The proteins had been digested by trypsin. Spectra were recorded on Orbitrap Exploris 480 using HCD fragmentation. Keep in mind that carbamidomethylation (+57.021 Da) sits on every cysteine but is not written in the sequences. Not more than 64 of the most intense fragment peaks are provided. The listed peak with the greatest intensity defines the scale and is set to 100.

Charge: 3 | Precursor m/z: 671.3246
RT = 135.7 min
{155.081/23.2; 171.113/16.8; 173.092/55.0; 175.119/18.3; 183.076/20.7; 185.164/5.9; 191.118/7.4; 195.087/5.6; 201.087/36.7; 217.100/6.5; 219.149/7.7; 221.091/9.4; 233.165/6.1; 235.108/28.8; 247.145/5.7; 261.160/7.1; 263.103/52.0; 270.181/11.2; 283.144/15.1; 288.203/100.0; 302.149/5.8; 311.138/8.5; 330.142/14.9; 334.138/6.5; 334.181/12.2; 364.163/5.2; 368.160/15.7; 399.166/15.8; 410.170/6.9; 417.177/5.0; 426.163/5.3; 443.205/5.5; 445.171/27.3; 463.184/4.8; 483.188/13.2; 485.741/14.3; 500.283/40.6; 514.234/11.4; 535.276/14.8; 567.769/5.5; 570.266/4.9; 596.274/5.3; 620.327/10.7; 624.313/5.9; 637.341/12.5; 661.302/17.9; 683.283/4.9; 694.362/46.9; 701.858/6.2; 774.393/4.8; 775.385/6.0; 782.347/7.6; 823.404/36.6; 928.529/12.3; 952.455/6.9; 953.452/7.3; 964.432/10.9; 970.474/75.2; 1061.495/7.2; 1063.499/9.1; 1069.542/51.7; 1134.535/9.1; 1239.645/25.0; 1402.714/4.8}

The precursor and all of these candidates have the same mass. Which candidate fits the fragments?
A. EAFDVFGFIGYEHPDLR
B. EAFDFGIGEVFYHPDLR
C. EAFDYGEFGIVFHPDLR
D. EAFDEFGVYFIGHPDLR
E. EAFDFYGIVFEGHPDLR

E, namely EAFDFYGIVFEGHPDLR.

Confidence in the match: very high
Fragment matches:
- y2, 288.203
- y8, 970.474
- a2, 173.092
- FD internal, 263.103
- y9, 1069.542
- y6, 694.362
- y4, 500.283
- b2, 201.087
- y7, 823.404
- FD-CO internal, 235.108
- b4-H2O, 445.171
- y11, 1239.645
- b2-H2O, 183.076
- y1, 175.119
- GI internal, 171.113
- FYG internal, 368.160
- FY-CO internal, 283.144
- b3-H2O, 330.142
- y9^2, 535.276
- y8^2, 485.741
- DFYG internal, 483.188
- y5, 637.341
- GIV internal, 270.181
- y11^2, 620.327
- YG internal, 221.091
- FY internal, 311.138
- VF-CO internal, 219.149
- y8-NH3, 953.452
- FDF internal, 410.170
- y8-H2O, 952.455
- AFD internal, 334.138
- y12^2, 701.858
- VF internal, 247.145
- GH internal, 195.087
- DFY internal, 426.163
- y12, 1402.714
- b4, 463.184
Likely also present: RNDQFIASELFLLAVSDDKGETGR (4+, m/z 671.09): b4 514.234, b5 661.302, b6 774.393, y9 964.432, b9 1061.495, y10 1063.499, y11 1134.535